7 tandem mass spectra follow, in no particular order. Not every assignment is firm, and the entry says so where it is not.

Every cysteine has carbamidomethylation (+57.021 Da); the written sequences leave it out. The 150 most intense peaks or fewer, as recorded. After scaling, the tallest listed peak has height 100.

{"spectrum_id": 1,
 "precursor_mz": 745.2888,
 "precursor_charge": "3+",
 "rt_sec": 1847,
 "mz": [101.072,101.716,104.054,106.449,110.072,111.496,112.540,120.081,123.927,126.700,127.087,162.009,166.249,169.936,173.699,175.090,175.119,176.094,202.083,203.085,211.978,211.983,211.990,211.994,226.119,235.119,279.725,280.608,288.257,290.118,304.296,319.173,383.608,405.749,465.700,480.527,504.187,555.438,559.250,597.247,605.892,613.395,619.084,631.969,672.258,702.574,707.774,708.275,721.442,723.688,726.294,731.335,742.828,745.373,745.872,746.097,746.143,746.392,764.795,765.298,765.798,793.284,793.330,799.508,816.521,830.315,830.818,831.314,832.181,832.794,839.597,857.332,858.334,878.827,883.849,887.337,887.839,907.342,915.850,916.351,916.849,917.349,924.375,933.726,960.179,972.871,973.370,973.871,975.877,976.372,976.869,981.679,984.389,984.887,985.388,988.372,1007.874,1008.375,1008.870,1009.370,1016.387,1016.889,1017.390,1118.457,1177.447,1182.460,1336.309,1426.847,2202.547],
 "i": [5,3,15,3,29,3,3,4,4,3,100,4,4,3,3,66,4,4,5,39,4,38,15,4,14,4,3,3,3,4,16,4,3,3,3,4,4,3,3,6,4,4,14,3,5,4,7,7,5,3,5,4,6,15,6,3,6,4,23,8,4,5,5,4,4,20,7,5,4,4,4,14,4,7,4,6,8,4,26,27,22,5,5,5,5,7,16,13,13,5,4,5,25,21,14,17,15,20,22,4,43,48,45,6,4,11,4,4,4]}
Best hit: AMSNGNMNTMGHMMEMM(+15.99)GSR (low, 50%); else AMSNGNMNTMGHMMEM(+15.99)MGSR (low, 50%)
The peaks do not settle the modification site.
Fragment assignments for the first candidate: 104.054 = imm M | 110.072 = imm H | 175.090 = a2 | 175.119 = y1 | 176.094 = a2 M+1 | 202.083 = internal SN | 203.085 = b2 | 290.118 = b3 | 319.173 = y3 | 597.247 = y5 | 707.774 = y12^2+ | 708.275 = y6-H2O | 726.294 = y6 | 764.795 = y13^2+ | 765.298 = y13^2+ M+1 | 765.798 = y13^2+ M+2 | 793.330 = y7-CH4SO | 830.315 = y14^2+ | 830.818 = y14^2+ M+1 | 831.314 = y14^2+ M+2 | 857.332 = y7 | 858.334 = y7 M+1 | 878.827 = y15-NH3^2+ | 883.849 = y16-CH4SO^2+ | 887.337 = y15^2+ | 887.839 = y15^2+ M+1 | 907.342 = y16-NH3^2+ | 915.850 = y16^2+ | 916.351 = y16^2+ M+1 | 916.849 = y16^2+ M+2 | 917.349 = y16^2+ M+3 | 924.375 = y8-CH4SO | 972.871 = y17^2+ | 973.370 = y17^2+ M+1 | 973.871 = y17^2+ M+2 | 984.389 = y18-CH4SO^2+ | 984.887 = y18-CH4SO^2+ M+1 | 985.388 = y18-CH4SO^2+ M+2 | 988.372 = y8 | 1007.874 = y18-NH3^2+ | 1008.375 = y18-NH3^2+ M+1 | 1008.870 = y18-NH3^2+ M+2 | 1009.370 = y18-NH3^2+ M+3 | 1016.387 = y18^2+ | 1016.889 = y18^2+ M+1 | 1017.390 = y18^2+ M+2 | 1118.457 = y10-CH4SO | 1182.460 = y10

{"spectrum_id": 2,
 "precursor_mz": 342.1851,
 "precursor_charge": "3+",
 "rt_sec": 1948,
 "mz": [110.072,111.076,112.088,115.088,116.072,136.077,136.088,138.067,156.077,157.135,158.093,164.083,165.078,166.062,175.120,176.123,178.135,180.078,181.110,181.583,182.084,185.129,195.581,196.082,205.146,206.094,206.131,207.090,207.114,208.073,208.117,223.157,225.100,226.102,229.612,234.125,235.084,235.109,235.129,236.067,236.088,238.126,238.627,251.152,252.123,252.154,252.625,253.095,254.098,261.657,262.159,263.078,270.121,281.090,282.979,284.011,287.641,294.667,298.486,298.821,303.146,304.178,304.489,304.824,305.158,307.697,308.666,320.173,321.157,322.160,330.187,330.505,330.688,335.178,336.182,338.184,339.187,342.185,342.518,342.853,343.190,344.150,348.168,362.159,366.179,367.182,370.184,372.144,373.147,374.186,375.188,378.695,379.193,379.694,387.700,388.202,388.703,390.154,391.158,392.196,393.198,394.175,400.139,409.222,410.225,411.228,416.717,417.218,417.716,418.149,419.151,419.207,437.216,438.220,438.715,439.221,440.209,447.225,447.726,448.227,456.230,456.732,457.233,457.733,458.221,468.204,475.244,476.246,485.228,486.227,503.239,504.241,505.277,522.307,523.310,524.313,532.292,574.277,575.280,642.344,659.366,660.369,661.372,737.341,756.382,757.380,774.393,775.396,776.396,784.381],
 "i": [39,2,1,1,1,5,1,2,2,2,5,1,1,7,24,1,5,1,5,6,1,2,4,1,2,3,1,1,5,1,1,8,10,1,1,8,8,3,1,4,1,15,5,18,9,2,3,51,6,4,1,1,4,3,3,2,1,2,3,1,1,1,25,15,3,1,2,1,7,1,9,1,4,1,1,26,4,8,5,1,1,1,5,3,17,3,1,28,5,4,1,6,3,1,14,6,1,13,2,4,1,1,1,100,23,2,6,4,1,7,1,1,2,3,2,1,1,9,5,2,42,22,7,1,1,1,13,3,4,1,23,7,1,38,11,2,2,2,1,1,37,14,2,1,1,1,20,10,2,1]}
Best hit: LHDHIAYR (very high, 99%)
Fragment assignments: 110.072 = imm H | 111.076 = imm H M+1 | 112.088 = imm R-NH3 | 136.077 = imm Y | 157.135 = internal IA-CO | 158.093 = y1-NH3 | 175.120 = y1 | 176.123 = y1 M+1 | 185.129 = internal IA | 207.114 = internal AY-CO | 208.117 = internal AY-CO M+1 | 223.157 = a2 | 225.100 = internal HD-CO | 226.102 = internal HD-CO M+1 | 235.109 = internal AY | 251.152 = b2 | 252.123 = b4^2+ | 252.154 = b2 M+1 | 252.625 = b4^2+ M+1 | 253.095 = internal HD | 254.098 = internal HD M+1 | 261.657 = y4^2+ | 262.159 = y4^2+ M+1 | 304.489 = y7^3+ | 304.824 = y7^3+ M+1 | 305.158 = y7^3+ M+2 | 308.666 = b5^2+ | 320.173 = y2-H2O | 321.157 = y2-NH3 | 322.160 = y2-NH3 M+1 | 330.187 = y5^2+ | 330.688 = y5^2+ M+1 | 335.178 = b6-H2O^2+ | 336.182 = precursor-H2O^3+ | 338.184 = y2 | 339.187 = y2 M+1 | 342.185 = precursor^3+ | 342.518 = precursor^3+ M+1 | 342.853 = precursor^3+ M+2 | 343.190 = precursor^3+ M+3 | 348.168 = b3-H2O | 366.179 = b3 | 367.182 = b3 M+1 | 378.695 = y6-H2O^2+ | 379.193 = y6-H2O^2+ M+1 | 379.694 = y6-H2O^2+ M+2 | 387.700 = y6^2+ | 388.202 = y6^2+ M+1 | 388.703 = y6^2+ M+2 | 390.154 = internal HDH | 391.158 = internal HDH M+1 | 392.196 = y3-NH3 | 393.198 = y3-NH3 M+1 | 409.222 = y3 | 410.225 = y3 M+1 | 411.228 = y3 M+2 | 437.216 = internal DHIA | 447.225 = y7-H2O^2+ | 447.726 = y7-H2O^2+ M+1 | 448.227 = y7-H2O^2+ M+2 | 456.230 = y7^2+ | 456.732 = y7^2+ M+1 | 457.233 = y7^2+ M+2 | 457.733 = y7^2+ M+3 | 475.244 = a4 | 476.246 = a4 M+1 | 485.228 = b4-H2O | 486.227 = b4-H2O M+1 | 503.239 = b4 | 504.241 = b4 M+1 | 505.277 = y4-NH3 | 522.307 = y4 | 523.310 = y4 M+1 | 524.313 = y4 M+2 | 642.344 = y5-NH3 | 659.366 = y5 | 660.369 = y5 M+1 | 661.372 = y5 M+2 | 756.382 = y6-H2O | 774.393 = y6 | 775.396 = y6 M+1 | 776.396 = y6 M+2

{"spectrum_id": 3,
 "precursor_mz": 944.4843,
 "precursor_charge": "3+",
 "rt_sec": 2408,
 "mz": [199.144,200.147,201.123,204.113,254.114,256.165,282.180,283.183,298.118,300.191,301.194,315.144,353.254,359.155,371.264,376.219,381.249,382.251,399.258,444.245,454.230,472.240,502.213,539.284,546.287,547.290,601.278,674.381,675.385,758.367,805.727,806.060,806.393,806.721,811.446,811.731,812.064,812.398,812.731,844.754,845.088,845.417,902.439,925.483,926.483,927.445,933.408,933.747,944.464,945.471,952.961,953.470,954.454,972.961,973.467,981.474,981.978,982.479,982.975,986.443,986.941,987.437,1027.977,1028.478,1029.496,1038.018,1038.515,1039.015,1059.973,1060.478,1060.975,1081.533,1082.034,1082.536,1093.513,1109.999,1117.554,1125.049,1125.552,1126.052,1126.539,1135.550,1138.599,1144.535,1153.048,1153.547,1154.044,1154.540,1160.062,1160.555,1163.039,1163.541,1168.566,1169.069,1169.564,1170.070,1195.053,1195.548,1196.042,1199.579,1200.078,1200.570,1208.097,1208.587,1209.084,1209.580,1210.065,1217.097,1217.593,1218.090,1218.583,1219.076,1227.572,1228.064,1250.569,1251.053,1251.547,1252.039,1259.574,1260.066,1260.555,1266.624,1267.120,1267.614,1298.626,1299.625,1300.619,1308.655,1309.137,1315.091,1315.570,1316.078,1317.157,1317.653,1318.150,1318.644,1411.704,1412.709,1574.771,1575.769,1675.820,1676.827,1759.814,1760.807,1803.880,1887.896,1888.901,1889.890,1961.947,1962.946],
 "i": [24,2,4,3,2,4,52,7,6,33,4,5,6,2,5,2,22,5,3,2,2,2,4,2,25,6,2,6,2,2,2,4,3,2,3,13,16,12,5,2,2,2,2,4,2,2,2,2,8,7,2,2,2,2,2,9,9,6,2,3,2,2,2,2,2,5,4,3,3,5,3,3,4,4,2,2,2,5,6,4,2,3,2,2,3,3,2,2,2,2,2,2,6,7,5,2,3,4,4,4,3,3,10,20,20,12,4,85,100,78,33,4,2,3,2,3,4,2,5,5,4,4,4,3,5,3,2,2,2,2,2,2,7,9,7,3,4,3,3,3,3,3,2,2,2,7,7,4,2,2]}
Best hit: VVTVPSSSLGTQTYICNVNHKPSNTK (very high, 99%)
Fragment assignments: 199.144 = b2 | 200.147 = b2 M+1 | 201.123 = internal VT | 282.180 = b3-H2O | 283.183 = b3-H2O M+1 | 300.191 = b3 | 301.194 = b3 M+1 | 359.155 = internal PSSS | 371.264 = a4 | 381.249 = b4-H2O | 382.251 = b4-H2O M+1 | 399.258 = b4 | 472.240 = internal PSSSL | 546.287 = y5 | 547.290 = y5 M+1 | 674.381 = y6 | 675.385 = y6 M+1 | 811.446 = y7 | 844.754 = y23^3+ | 845.088 = y23^3+ M+1 | 845.417 = y23^3+ M+2 | 902.439 = y15^2+ | 925.483 = y8 | 926.483 = y8 M+1 | 952.961 = y16^2+ | 953.470 = y16^2+ M+1 | 972.961 = y17-NH3^2+ | 973.467 = y17-NH3^2+ M+1 | 981.474 = y17^2+ | 981.978 = y17^2+ M+1 | 982.479 = y17^2+ M+2 | 982.975 = y17^2+ M+3 | 1029.496 = y18-NH3^2+ | 1038.018 = y18^2+ | 1038.515 = y18^2+ M+1 | 1039.015 = y18^2+ M+2 | 1081.533 = y19^2+ | 1082.034 = y19^2+ M+1 | 1082.536 = y19^2+ M+2 | 1125.049 = y20^2+ | 1125.552 = y20^2+ M+1 | 1126.052 = y20^2+ M+2 | 1138.599 = y10 | 1168.566 = y21^2+ | 1169.069 = y21^2+ M+1 | 1169.564 = y21^2+ M+2 | 1170.070 = y21^2+ M+3 | 1208.097 = y22-H2O^2+ | 1208.587 = y22-NH3^2+ | 1209.084 = y22-NH3^2+ M+1 | 1209.580 = y22-NH3^2+ M+2 | 1217.097 = y22^2+ | 1217.593 = y22^2+ M+1 | 1218.090 = y22^2+ M+2 | 1218.583 = y22^2+ M+3 | 1266.624 = y23^2+ | 1267.120 = y23^2+ M+1 | 1267.614 = y23^2+ M+2 | 1298.626 = y11 | 1299.625 = y11 M+1 | 1300.619 = y11 M+2 | 1317.157 = y24^2+ | 1317.653 = y24^2+ M+1 | 1318.150 = y24^2+ M+2 | 1318.644 = y24^2+ M+3 | 1411.704 = y12 | 1412.709 = y12 M+1 | 1574.771 = y13 | 1575.769 = y13 M+1 | 1675.820 = y14 | 1676.827 = y14 M+1 | 1803.880 = y15 | 1887.896 = y16-NH3 | 1888.901 = y16-NH3 M+1 | 1889.890 = y16-NH3 M+2 | 1961.947 = y17 | 1962.946 = y17 M+1

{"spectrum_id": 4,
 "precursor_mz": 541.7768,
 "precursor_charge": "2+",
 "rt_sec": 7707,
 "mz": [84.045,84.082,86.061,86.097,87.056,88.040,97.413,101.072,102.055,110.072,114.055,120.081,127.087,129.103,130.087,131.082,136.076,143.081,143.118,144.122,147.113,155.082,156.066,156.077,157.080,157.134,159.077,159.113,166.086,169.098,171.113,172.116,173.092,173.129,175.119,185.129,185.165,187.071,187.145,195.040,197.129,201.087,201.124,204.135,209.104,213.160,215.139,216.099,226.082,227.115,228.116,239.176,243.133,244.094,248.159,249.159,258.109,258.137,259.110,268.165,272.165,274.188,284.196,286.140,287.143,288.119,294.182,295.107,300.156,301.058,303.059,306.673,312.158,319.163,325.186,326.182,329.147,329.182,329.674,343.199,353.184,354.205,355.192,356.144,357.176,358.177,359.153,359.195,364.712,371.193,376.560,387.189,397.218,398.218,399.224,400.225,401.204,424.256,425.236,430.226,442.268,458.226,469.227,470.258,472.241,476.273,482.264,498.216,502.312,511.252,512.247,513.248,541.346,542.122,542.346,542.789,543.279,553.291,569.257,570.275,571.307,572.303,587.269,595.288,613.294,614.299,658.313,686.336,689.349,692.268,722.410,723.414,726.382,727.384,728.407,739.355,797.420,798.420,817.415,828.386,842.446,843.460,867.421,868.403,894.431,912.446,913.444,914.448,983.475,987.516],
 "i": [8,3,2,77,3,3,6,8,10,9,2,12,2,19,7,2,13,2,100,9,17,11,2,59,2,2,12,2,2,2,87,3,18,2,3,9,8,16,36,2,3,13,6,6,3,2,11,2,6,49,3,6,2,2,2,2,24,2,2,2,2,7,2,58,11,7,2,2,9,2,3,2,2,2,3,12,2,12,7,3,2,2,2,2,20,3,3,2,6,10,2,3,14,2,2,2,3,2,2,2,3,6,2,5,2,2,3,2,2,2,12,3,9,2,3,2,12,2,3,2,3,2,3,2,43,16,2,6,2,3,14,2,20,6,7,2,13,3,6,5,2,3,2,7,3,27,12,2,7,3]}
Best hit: VADALTN(+0.98)AVAH (very high, 99%)
Fragment assignments: 86.097 = imm L/I | 88.040 = imm D | 110.072 = imm H | 143.118 = a2 | 144.122 = a2 M+1 | 156.077 = y1 | 157.080 = y1 M+1 | 157.134 = internal AL-CO | 159.077 = internal AD-CO | 171.113 = b2 | 172.116 = b2 M+1 | 185.129 = internal AL | 187.071 = internal AD | 187.145 = internal LT-CO | 197.129 = internal LT-H2O | 209.104 = y2-H2O | 215.139 = internal LT | 227.115 = y2 | 228.116 = y2 M+1 | 258.109 = internal ADA | 259.110 = internal ADA M+1 | 286.140 = b3 | 287.143 = b3 M+1 | 288.119 = internal TN(+0.98)A | 300.156 = internal DAL | 326.182 = y3 | 329.182 = a4 | 357.176 = b4 | 358.177 = b4 M+1 | 371.193 = internal ADAL | 387.189 = internal TN(+0.98)AV | 397.218 = y4 | 398.218 = y4 M+1 | 401.204 = internal DALT | 442.268 = a5 | 470.258 = b5 | 512.247 = y5 | 513.248 = y5 M+1 | 553.291 = b6-H2O | 571.307 = b6 | 595.288 = y6-H2O | 613.294 = y6 | 614.299 = y6 M+1 | 686.336 = b7 | 726.382 = y7 | 727.384 = y7 M+1 | 739.355 = b8-H2O | 797.420 = y8 | 798.420 = y8 M+1 | 894.431 = y9-H2O | 912.446 = y9 | 913.444 = y9 M+1 | 914.448 = y9 M+2 | 983.475 = y10

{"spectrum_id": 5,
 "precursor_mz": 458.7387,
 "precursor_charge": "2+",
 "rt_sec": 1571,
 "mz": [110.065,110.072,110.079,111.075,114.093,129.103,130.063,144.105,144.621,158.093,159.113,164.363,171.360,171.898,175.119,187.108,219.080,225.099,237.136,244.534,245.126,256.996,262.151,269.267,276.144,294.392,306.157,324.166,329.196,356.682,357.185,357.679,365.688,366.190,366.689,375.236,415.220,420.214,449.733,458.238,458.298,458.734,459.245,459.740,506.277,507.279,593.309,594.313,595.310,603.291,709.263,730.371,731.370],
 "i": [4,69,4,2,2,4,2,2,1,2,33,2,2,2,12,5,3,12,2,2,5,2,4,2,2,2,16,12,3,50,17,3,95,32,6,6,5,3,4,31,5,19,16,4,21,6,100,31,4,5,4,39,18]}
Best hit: SVHSMISR (very high, 99%)
Fragment assignments: 110.072 = imm H | 111.075 = imm H M+1 | 158.093 = y1-NH3 | 159.113 = a2 | 175.119 = y1 | 187.108 = b2 | 219.080 = internal SM | 225.099 = internal HS | 237.136 = internal VH | 245.126 = y2-NH3 | 262.151 = y2 | 306.157 = b3-H2O | 324.166 = b3 | 356.682 = y6-H2O^2+ | 357.185 = y6-H2O^2+ M+1 | 365.688 = y6^2+ | 366.190 = y6^2+ M+1 | 366.689 = y6^2+ M+2 | 375.236 = y3 | 415.220 = y7^2+ | 449.733 = precursor-H2O^2+ | 506.277 = y4 | 507.279 = y4 M+1 | 593.309 = y5 | 594.313 = y5 M+1 | 730.371 = y6 | 731.370 = y6 M+1

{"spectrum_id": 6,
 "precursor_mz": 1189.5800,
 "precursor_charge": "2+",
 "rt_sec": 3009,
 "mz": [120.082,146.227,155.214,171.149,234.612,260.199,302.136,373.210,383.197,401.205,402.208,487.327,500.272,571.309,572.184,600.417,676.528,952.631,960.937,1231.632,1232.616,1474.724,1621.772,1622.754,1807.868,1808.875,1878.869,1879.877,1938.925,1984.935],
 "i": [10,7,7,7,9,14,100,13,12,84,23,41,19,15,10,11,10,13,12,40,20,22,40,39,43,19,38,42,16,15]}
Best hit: SDVVVAGEFDQGSDEENIQVLK (high, 90%)
Fragment assignments: 120.082 = imm F | 260.199 = y2 | 302.136 = b3 | 373.210 = a4 | 383.197 = b4-H2O | 401.205 = b4 | 402.208 = b4 M+1 | 487.327 = y4 | 500.272 = b5 | 571.309 = b6 | 600.417 = y5 | 1231.632 = y11 | 1474.724 = y13 | 1621.772 = y14 | 1807.868 = y16 | 1808.875 = y16 M+1 | 1878.869 = y17 | 1879.877 = y17 M+1

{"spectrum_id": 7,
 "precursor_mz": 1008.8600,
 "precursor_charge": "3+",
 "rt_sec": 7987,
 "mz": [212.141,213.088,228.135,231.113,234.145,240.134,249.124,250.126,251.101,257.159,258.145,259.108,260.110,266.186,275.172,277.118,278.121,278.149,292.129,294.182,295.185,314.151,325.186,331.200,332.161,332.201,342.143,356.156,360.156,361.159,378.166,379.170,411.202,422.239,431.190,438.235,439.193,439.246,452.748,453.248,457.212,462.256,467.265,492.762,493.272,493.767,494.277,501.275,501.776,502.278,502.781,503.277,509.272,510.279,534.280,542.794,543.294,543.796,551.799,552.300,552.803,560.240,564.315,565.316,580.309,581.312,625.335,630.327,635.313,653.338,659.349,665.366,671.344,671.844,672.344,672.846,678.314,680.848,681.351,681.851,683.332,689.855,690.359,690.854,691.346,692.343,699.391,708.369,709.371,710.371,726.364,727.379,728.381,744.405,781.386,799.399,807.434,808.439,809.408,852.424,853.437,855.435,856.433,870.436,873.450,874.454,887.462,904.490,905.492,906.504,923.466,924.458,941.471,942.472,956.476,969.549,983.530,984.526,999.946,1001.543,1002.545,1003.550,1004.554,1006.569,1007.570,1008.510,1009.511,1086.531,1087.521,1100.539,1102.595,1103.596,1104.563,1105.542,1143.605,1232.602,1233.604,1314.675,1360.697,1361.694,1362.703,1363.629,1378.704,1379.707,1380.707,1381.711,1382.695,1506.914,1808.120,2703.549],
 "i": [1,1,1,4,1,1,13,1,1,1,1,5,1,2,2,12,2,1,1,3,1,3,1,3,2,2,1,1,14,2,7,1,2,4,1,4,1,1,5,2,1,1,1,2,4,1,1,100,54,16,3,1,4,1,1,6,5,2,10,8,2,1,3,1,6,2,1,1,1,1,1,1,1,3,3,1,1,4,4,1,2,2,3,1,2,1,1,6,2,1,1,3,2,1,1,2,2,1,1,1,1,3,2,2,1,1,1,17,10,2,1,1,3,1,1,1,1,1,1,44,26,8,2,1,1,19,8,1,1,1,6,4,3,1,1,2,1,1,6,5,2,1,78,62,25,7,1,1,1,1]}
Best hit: LGN(+0.98)VLVCVLAHHFGKEFTPPVQAAYQK (moderate, 80%); else LGNVLVCVLAHHFGKEFTPPVQAAYQK isolated at M+1 (very low, 10%)
The extra dalton could be deamidation or an isotope peak.
Fragment assignments for the first candidate: 228.135 = internal VQ | 231.113 = internal FT-H2O | 249.124 = internal FT | 250.126 = internal FT M+1 | 257.159 = y2-H2O | 258.145 = a3 | 259.108 = internal EF-H2O | 260.110 = internal EF-H2O M+1 | 275.172 = y2 | 277.118 = internal EF | 278.121 = internal EF M+1 | 292.129 = internal YQ | 294.182 = internal PPV | 295.185 = internal PPV M+1 | 325.186 = internal PVQ | 360.156 = internal EFT-H2O | 361.159 = internal EFT-H2O M+1 | 378.166 = internal EFT | 379.170 = internal EFT M+1 | 422.239 = internal PPVQ | 438.235 = y3 | 452.748 = y8^2+ | 453.248 = y8^2+ M+1 | 467.265 = internal PVQAA | 492.762 = y9-NH3^2+ | 501.275 = y9^2+ | 501.776 = y9^2+ M+1 | 502.278 = y9^2+ M+2 | 502.781 = y9^2+ M+3 | 509.272 = y4 | 510.279 = y4 M+1 | 542.794 = y10-H2O^2+ | 543.294 = y10-H2O^2+ M+1 | 543.796 = y10-H2O^2+ M+2 | 551.799 = y10^2+ | 552.300 = y10^2+ M+1 | 552.803 = y10^2+ M+2 | 564.315 = internal PPVQAA | 565.316 = internal PPVQAA M+1 | 580.309 = y5 | 581.312 = y5 M+1 | 625.335 = y11^2+ | 630.327 = internal PVQAAY | 680.848 = y12-H2O^2+ | 681.351 = y12-H2O^2+ M+1 | 681.851 = y12-H2O^2+ M+2 | 689.855 = y12^2+ | 690.359 = y12^2+ M+1 | 691.346 = y6-NH3 | 708.369 = y6 | 709.371 = y6 M+1 | 710.371 = y6 M+2 | 807.434 = y7 | 808.439 = y7 M+1 | 887.462 = y8-NH3 | 904.490 = y8 | 905.492 = y8 M+1 | 969.549 = b9 | 984.526 = y9-NH3 | 1001.543 = y9 | 1002.545 = y9 M+1 | 1003.550 = y9 M+2 | 1004.554 = y9 M+3 | 1102.595 = y10 | 1103.596 = y10 M+1 | 1360.697 = y12-H2O | 1361.694 = y12-H2O M+1 | 1362.703 = y12-H2O M+2 | 1378.704 = y12 | 1379.707 = y12 M+1 | 1380.707 = y12 M+2 | 1381.711 = y12 M+3

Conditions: Biological source: Homo sapiens. Fragmentation method: HCD.